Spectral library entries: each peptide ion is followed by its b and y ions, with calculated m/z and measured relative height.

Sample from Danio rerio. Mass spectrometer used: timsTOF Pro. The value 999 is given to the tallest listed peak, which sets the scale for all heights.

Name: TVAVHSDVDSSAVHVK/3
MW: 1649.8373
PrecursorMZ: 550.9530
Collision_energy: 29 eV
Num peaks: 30
201.12 157 b2
246.18 255 y2
272.16 272 b3
320.69 166 y6++
355.68 94 b7++
364.21 272 y7++
383.24 753 y3
405.21 174 b8++
462.72 353 b9++
471.26 94 y9++
482.31 366 y4
508.29 230 b5
553.35 468 y5
595.32 136 b6
634.81 293 b13++
640.38 548 y6
640.82 999 y12++
690.35 387 y13++
703.34 153 b14++
710.35 149 b7
725.87 753 y14++
727.41 493 y7
775.40 230 y15++
809.42 174 b8
842.44 298 y8
924.44 166 b9
941.51 60 y9
1056.53 89 y10
1143.56 208 y11
1169.54 51 b12

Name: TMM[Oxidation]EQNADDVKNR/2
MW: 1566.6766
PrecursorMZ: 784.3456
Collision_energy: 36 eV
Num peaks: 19
289.16 186 y2
380.13 483 b3
417.26 517 y3
509.17 339 b4
516.33 322 y4
631.35 533 y5
637.23 85 b5
746.38 212 y6
751.27 76 b6
817.42 999 y7
822.31 169 b7
931.46 296 y8
937.34 432 b8
1052.37 254 b9
1059.52 186 y9
1151.43 102 b10
1188.56 76 y10
1335.60 169 y11
1393.57 76 b12

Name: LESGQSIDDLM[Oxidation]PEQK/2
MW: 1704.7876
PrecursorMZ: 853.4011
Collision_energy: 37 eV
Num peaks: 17
243.13 234 b2
275.17 177 y2
330.17 278 b3
387.19 177 b4
404.21 291 y3
501.27 999 y4
515.25 82 b5
602.28 152 b6
648.30 171 y5
715.36 114 b7
761.39 259 y6
876.41 196 y7
945.42 57 b9
991.44 164 y8
1104.52 158 y9
1191.56 158 y10
1205.54 145 b11

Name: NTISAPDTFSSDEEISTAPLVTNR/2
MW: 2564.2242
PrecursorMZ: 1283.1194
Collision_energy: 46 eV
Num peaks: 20
289.16 230 y2
329.18 528 b3
390.21 797 y3
416.21 355 b4
487.25 519 b5
489.28 346 y4
602.36 346 y5
699.33 202 b7
699.41 999 y6
770.45 384 y7
800.38 288 b8
871.50 183 y8
947.45 269 b9
958.53 941 y9
1034.48 183 b10
1071.62 183 y10
1200.66 336 y11
1236.54 192 b12
1494.62 86 b14
1618.79 106 y15

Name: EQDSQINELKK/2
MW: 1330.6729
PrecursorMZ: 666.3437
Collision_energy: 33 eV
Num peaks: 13
258.11 999 b2
275.21 912 y2
373.14 630 b3
388.29 912 y3
517.33 673 y4
631.38 717 y5
701.31 934 b6
744.46 673 y6
872.52 413 y7
944.40 217 b8
959.55 847 y8
1074.58 586 y9
1202.64 500 y10

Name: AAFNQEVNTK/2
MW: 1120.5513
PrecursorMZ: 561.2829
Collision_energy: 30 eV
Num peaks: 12
248.16 339 y2
290.15 112 b3
362.20 523 y3
404.19 195 b4
461.27 999 y4
532.25 177 b5
590.31 934 y5
661.29 209 b6
718.37 371 y6
832.42 278 y7
979.48 151 y8
1050.52 105 y9

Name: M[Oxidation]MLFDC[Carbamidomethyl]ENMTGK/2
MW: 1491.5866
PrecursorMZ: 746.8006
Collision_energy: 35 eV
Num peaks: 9
279.08 723 b2
305.18 264 y3
392.17 402 b3
436.22 539 y4
550.27 241 y5
654.26 551 b5
679.31 999 y6
954.37 333 y8
1101.43 253 y9

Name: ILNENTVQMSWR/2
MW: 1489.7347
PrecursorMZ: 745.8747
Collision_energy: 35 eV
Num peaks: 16
227.18 526 b2
341.22 368 b3
361.20 456 y2
448.23 210 y3
470.26 894 b4
579.27 456 y4
584.30 403 b5
685.35 999 b6
707.33 543 y5
784.42 841 b7
806.40 508 y6
907.45 859 y7
912.48 158 b8
1021.49 403 y8
1150.53 245 y9
1316.63 158 b11